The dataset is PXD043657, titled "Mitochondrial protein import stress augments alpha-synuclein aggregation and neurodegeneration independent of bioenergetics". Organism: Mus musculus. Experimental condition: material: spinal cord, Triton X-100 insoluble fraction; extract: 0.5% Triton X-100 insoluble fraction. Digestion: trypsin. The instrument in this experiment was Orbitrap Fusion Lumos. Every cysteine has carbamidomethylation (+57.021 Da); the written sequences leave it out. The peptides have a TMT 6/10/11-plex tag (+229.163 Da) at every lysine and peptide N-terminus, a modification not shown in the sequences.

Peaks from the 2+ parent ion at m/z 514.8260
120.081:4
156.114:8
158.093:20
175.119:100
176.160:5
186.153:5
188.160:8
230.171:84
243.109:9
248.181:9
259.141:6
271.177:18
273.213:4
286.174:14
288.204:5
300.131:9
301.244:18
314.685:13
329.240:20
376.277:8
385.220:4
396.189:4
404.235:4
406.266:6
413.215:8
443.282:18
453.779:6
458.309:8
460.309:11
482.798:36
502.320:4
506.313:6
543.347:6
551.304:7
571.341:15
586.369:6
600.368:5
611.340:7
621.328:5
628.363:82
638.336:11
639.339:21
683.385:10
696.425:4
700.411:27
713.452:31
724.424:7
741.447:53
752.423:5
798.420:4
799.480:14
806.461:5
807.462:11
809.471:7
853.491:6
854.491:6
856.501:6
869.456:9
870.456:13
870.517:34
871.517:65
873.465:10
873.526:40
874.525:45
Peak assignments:
ion	m/z
y1	175.119
intact tag	230.171
b4	628.363
b5	741.447
a5	713.452
y6	700.411
y1-17	158.093
b1	329.240
a1	301.244
b2	443.282
y2-17	271.177
b3	571.341
y6-17	683.385
int NQG	300.131
int NQ	243.109
y4	458.309
int NQGL	413.215
b4-17	611.340
b5-17	724.424
y5	586.369
prec-17^2	506.313
a3	543.347
y2	288.204
a4	600.368
Proposed sequence: VNQGLIR
Confidence: near certain
Modifications: only the fixed ones | Monoisotopic mass: 1027.6341 Da | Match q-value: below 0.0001 | Protein: Serine/threonine-protein phosphatase 2A activator (Ptpa, P58389) | Position in protein: 287-293 | Organism: Mus musculus | Neutral mass: 1027.637 Da | Residues whose order the peaks leave open: none